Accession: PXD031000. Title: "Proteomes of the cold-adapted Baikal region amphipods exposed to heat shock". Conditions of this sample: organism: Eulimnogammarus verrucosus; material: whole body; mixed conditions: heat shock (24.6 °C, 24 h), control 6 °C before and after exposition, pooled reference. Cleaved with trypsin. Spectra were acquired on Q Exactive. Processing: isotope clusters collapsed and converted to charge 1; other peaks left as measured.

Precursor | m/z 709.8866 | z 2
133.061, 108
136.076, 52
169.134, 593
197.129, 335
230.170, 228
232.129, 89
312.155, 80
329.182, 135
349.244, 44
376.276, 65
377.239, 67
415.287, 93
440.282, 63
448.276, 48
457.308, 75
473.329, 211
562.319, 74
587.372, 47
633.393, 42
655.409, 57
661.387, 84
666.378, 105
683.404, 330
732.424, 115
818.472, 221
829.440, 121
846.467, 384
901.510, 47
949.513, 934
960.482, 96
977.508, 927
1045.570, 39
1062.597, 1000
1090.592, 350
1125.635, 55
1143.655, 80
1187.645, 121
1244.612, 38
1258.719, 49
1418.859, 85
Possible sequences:
* [+229.1629]-ARPEFM[+15.9949]LPVN, probability 95%
Mods: a TMT 6/10/11-plex tag on the N-terminus and oxidation on M6 | Monoisotopic mass: 1417.7591 Da | Error: -0.3 ppm | Intensity explained: 61% | Bond coverage: 6 of 9 | Neutral mass: 1417.759 Da | Peptide ends: one end was not made by the enzyme | Residues whose order the peaks leave open: A1-R2, P3-E4, F5-M6
Peak labels:
y1	133.061
tag ion	230.170
y2	232.129
y3-17	312.155
y3	329.182
b2-17	440.282
b2	457.308
a4	655.409
b4-17	666.378
b4	683.404
a6	949.513
b6-17	960.482
b6	977.508
a7	1062.597
b7	1090.592
b8	1187.645